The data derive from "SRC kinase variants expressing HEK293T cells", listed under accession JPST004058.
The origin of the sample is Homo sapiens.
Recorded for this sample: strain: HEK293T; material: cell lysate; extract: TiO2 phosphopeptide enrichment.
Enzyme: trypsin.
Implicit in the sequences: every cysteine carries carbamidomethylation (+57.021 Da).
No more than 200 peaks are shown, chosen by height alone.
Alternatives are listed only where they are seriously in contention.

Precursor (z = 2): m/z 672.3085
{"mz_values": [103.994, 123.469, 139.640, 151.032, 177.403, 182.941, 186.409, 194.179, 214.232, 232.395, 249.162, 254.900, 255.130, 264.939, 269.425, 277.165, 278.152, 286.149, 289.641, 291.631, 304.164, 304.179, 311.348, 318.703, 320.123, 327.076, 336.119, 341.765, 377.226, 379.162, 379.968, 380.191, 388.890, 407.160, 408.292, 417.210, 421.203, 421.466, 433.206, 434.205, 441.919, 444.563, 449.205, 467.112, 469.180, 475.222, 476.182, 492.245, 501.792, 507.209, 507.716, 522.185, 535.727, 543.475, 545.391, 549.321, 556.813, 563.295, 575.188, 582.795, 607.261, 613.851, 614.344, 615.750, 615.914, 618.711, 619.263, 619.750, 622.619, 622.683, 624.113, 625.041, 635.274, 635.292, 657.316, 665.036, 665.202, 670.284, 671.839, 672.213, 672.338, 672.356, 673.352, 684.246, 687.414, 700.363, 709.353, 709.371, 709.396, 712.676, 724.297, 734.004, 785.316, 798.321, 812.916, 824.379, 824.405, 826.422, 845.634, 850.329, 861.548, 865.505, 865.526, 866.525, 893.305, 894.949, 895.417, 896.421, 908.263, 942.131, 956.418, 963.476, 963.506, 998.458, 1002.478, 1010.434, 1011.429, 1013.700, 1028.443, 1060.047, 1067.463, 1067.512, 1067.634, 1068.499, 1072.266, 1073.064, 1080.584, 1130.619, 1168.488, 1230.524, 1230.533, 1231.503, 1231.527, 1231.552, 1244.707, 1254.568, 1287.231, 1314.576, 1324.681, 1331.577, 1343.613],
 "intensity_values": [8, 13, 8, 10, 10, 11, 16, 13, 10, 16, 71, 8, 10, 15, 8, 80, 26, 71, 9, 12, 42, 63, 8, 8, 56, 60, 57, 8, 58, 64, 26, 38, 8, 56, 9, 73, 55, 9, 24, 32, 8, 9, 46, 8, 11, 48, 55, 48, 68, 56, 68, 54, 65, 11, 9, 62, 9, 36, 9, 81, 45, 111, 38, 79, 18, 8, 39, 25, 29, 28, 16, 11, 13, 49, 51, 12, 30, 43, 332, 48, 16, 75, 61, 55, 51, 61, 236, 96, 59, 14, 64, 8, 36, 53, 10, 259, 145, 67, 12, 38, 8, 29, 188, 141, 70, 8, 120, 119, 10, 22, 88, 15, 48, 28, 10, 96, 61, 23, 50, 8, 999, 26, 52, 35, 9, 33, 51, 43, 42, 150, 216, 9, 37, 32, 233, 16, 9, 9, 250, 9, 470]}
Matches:
#1 LYGDADYLEER (99%)
Modified residues: none
Error: -1.2 ppm
Cleavages seen: 9 of 10
Protein match: CTP synthase 1 (CTPS1, P17812)
Protein positions: 467-477
Measured neutral mass: 1342.602 Da
Residues the ladder does not order: E10-R11
Peak assignments: 249.162: a2 | 286.149: y2-H2O | 304.164: y2 | 336.119: internal YGD | 407.160: internal YGDA | 433.206: y3 | 449.205: b4 | 607.261: y10-NH3 2+ | 635.274: b6 | 709.353: y5 | 798.321: b7 | 824.379: y6 | 895.417: y7 | 896.421: y7 M+1 | 1010.434: y8 | 1011.429: y8 M+1 | 1067.463: y9 | 1230.524: y10 | 1231.527: y10 M+1 | 1343.613: precursor